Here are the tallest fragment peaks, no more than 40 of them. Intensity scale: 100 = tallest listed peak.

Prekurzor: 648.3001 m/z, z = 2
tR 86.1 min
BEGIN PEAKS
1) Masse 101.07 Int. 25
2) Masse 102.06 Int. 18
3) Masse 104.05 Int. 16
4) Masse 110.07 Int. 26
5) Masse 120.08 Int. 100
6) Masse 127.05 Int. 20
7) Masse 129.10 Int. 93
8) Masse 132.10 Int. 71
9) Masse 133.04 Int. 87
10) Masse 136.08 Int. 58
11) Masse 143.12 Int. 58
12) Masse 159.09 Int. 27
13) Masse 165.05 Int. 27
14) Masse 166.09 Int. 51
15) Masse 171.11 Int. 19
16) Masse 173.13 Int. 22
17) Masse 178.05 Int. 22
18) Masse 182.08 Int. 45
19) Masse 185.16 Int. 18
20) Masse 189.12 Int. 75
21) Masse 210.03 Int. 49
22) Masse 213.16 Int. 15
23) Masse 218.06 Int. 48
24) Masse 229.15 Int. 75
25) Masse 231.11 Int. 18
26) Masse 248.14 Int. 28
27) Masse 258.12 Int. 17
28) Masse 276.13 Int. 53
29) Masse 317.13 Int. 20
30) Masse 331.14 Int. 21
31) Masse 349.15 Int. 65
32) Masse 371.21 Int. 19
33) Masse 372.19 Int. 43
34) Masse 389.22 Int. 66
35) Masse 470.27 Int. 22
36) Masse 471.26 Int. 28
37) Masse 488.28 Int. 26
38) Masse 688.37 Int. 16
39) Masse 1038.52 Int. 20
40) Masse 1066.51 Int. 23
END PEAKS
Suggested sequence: QFIVAEDGSC[Carbamidomethyl]GL (confidence 99%)
Modified residues: carbamidomethylation on C10
Error: -0.5 ppm
Explained intensity: 57%
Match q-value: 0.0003
Species: Homo sapiens
Precursor neutral mass: 1294.586 Da
Order not shown by the fragments: Q1-F2, A5-E6, D7-S9
Peaks accounted for: 101.07 [a1] | 102.06 [immonium E] | 120.08 [immonium F] | 132.10 [y1] | 133.04 [immonium C(cam)] | 171.11 [y2-18] | 185.16 [internal-IV-28] | 189.12 [y2] | 213.16 [internal-IV] | 218.06 [internal-C[Carbamidomethyl]G] | 248.14 [a2] | 258.12 [b2-18] | 276.13 [b2] | 331.14 [y3-18] | 349.15 [y3] | 371.21 [b3-18] | 372.19 [b3-17] | 389.22 [b3] | 470.27 [b4-18] | 471.26 [b4-17] | 488.28 [b4] | 688.37 [b6]

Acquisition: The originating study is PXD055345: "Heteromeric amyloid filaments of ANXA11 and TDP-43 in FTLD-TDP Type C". The sample derives from Homo sapiens. Conditions of this sample: material: prefrontal cortex, sarkosyl-insoluble filament extract; clinical group: FTLD-TDP type C; extract: sarkosyl-insoluble, chymotrypsin digest; fraction: 1. The peptides come from proteins digested with chymotrypsin. For these measurements the instrument was Q Exactive Plus and fragmentation was done by HCD.